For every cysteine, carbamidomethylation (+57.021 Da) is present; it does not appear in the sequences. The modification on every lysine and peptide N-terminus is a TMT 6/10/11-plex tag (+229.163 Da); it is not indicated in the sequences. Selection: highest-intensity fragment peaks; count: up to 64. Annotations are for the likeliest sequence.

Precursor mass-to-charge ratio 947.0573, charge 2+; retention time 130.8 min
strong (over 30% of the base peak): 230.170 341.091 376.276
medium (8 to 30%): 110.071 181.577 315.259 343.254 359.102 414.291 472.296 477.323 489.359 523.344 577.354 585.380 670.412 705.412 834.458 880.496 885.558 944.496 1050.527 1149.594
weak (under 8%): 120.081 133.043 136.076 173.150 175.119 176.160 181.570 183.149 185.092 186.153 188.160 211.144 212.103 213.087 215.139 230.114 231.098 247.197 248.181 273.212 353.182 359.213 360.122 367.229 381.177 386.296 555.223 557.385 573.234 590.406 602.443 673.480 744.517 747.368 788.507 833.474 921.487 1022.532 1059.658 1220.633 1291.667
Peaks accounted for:
m/z 136.076: Imm-Y
m/z 230.170: intact tag
m/z 315.259: a_1+
m/z 343.254: b_1+
m/z 376.276: y_1+
m/z 386.296: a_2+
m/z 414.291: b_2+
m/z 489.359: y_2+
m/z 577.354: b_3+
m/z 602.443: y_3+
m/z 673.480: y_4+
m/z 705.412: b_4+
m/z 744.517: y_5+
m/z 834.458: b_5+
m/z 921.487: b_6+
m/z 1022.532: a_7+
m/z 1050.527: b_7+
m/z 1059.658: y_8+
m/z 1149.594: b_8+
m/z 1220.633: b_9+
m/z 1291.667: b_10+
Likeliest peptide: LAYQESEVAALLK
How sure: 99%
Modifications: only the fixed ones; Formula: C81[13C]8H147N17[15N]2O25; Cleavages seen: 12 of 12; From protein: Zinc finger SWIM domain-containing protein 8 (Zswim8, Q3UHH1); Organism: Mus musculus

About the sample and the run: Sample origin: Mus musculus. Conditions of this sample: strain: C57BL/6J background; material: hippocampus; time: postnatal day 20; extract: total proteome (phospho-enrichment flow-through), high-pH reversed-phase fraction; tmt mix: 5 control and 5 Ndr1/2 double knockout hippocampi; fraction: high-pH fraction 4. Peptides were produced with trypsin as the protease. Instrument and fragmentation method: Orbitrap Eclipse, HCD.